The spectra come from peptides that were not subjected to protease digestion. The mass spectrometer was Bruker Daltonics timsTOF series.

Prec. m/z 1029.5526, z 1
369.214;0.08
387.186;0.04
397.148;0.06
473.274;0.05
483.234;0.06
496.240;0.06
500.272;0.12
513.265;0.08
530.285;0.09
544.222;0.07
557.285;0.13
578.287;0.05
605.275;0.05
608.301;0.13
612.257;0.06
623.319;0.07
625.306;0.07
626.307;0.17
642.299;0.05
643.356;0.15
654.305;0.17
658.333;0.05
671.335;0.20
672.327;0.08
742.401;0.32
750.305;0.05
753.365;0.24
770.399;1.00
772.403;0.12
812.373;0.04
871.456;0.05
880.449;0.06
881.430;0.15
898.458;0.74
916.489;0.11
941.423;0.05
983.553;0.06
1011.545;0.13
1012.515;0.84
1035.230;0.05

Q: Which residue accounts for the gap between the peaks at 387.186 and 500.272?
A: They sit 113.086 apart, and that matches leucine or isoleucine (L/I) (residue mass 113.084).

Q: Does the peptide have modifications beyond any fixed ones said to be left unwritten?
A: No modification to report.

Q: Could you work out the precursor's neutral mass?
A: Using (m/z − 1.00728) × 1, the mass is 1028.545 Da.

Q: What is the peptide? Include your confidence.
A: KEEIGNVQL [very strong, 99%]

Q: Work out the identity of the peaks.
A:
m/z 473.27: y4
m/z 530.29: y5
m/z 643.36: y6
m/z 772.40: y7
m/z 387.19: b3
m/z 500.27: b4
m/z 557.29: b5
m/z 671.34: b6
m/z 770.40: b7
m/z 898.46: b8
m/z 513.27: y5-NH3
m/z 483.23: b4-NH3
m/z 654.31: b6-NH3
m/z 753.37: b7-NH3
m/z 880.45: b8-H2O
m/z 881.43: b8-NH3
m/z 742.40: a7
m/z 1011.55: precursor-H2O
m/z 1012.52: precursor-NH3
m/z 672.33: b6 isotope

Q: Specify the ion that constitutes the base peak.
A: m/z 770.399: b7, the first 7 residues (KEEIGNV), charge 1+.

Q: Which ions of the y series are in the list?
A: y4, y5, y6 and y7.

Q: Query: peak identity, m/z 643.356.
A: What appears at m/z 643.356 is y6, namely the last 6 residues (IGNVQL), charge 1+.

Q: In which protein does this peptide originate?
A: Kinectin (KTN1, Q86UP2), residues 842 to 850.